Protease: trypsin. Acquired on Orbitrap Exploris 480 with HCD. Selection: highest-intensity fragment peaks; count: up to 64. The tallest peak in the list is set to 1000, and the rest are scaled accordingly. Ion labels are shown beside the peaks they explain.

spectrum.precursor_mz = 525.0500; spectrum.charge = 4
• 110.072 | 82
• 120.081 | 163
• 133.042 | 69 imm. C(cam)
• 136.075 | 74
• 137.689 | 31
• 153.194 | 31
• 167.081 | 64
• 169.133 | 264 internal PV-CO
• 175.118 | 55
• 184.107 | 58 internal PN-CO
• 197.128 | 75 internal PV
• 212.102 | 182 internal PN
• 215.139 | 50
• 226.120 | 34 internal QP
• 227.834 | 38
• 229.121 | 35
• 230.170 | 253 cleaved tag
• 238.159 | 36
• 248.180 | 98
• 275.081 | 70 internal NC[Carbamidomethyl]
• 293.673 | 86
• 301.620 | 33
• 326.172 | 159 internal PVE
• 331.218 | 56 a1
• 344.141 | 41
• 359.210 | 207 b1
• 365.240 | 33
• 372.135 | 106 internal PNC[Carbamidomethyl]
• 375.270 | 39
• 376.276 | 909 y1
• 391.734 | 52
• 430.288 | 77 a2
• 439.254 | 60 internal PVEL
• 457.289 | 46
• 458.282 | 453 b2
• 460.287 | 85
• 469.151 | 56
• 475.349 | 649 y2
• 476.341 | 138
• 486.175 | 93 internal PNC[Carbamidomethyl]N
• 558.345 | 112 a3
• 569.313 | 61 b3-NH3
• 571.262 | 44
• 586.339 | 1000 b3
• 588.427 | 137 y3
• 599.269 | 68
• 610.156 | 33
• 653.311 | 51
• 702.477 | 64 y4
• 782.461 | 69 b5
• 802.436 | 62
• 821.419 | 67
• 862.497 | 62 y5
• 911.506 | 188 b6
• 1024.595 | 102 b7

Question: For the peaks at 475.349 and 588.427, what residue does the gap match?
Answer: Measured gap 113.078 versus residue mass 113.084: a match to leucine or isoleucine (L/I).

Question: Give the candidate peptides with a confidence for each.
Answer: [TMT6plex]-EVQPVELPNC[Carbamidomethyl]NLVK[TMT6plex]
Conf.: confident
Other candidates: none in contention

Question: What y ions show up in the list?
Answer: y1, y2, y3, y4 and y5.

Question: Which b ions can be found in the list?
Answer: b1, b2, b3, b5, b6 and b7.